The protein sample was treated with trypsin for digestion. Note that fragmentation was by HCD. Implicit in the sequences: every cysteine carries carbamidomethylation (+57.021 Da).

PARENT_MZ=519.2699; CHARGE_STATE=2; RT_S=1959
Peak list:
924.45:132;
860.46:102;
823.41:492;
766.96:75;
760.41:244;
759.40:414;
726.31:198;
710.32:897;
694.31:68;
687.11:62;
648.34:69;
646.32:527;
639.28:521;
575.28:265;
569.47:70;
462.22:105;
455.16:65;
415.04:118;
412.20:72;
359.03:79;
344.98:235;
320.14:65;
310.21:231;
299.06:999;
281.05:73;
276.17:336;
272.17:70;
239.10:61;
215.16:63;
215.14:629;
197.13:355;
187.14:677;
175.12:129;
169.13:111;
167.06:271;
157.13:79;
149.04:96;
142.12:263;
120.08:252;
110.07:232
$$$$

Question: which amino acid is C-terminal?
R, that is, arginine.

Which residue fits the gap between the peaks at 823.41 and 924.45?
The spacing comes out at 101.04. That corresponds to threonine (T), residue mass 101.05.

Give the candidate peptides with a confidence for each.
LTLASM(+15.99)ETR
Conf.: secure, 99%
Next best: nothing close

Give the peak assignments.
710.32 y6; 187.14 a2; 215.14 b2; 646.32 y6-CH4SO; 639.28 y5; 823.41 y7; 197.13 b2-H2O; 276.17 y2; 575.28 y5-CH4SO; 310.21 b3-H2O; 924.45 y8; 175.12 y1; 412.20 y7 2+; 320.14 y5 2+

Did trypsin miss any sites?
Count: 0.

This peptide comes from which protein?
Photoreceptor-specific nuclear receptor (NR2E3, Q9Y5X4), residues 293 to 301.

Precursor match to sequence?
Theoretical m/z = 519.2684, thus error = +2.8 ppm.

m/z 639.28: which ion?
The m/z 639.28 peak is y5, meaning the last 5 residues (SMETR), charge 1+.